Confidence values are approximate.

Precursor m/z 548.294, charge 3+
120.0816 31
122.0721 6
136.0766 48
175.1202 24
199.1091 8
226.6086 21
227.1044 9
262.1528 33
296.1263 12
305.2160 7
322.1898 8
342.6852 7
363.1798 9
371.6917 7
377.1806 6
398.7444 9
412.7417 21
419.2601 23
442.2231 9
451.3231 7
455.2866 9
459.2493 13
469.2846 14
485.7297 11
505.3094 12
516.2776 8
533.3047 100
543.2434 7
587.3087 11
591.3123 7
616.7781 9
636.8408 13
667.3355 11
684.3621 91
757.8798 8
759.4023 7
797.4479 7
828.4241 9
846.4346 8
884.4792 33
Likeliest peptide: (+304.21)-NNPESLPQHFR 90%
Mods: a TMTpro tag on the N-terminus; Calculated monoisotopic mass: 1641.8548 Da; Cleavages seen: 9 of 10; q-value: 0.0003; Precursor neutral mass: 1641.860 Da; Order not fixed by the main ion series: P3-E4
Peak annotations:
120.0816 31 immonium F
122.0721 6 n/a
136.0766 48 n/a
175.1202 24 y1+
199.1091 8 internal PE-CO
226.6086 21 n/a
227.1044 9 internal PE
262.1528 33 n/a
296.1263 12 n/a
305.2160 7 intact tag
322.1898 8 y2+
342.6852 7 y5++
363.1798 9 internal PQH
371.6917 7 n/a
377.1806 6 n/a
398.7444 9 n/a
412.7417 21 n/a
419.2601 23 b1+
442.2231 9 y3-NH3+
451.3231 7 n/a
455.2866 9 n/a
459.2493 13 y3+
469.2846 14 n/a
485.7297 11 n/a
505.3094 12 a2+
516.2776 8 b2-NH3+
533.3047 100 b2+
543.2434 7 n/a
587.3087 11 y4+
591.3123 7 n/a
616.7781 9 n/a
636.8408 13 n/a
667.3355 11 y5-NH3+
684.3621 91 y5+
757.8798 8 n/a
759.4023 7 b4+
797.4479 7 y6+
828.4241 9 b5-H2O+
846.4346 8 b5+
884.4792 33 y7+

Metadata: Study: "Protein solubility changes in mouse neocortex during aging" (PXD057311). The biological source of the sample is Mus musculus. Sample details: run type: fraction series; material: neocortex; fraction: basic pH fraction 54. The peptides result from digestion with trypsin. The measurements used Orbitrap Exploris 480 as the mass spectrometer and HCD for fragmentation.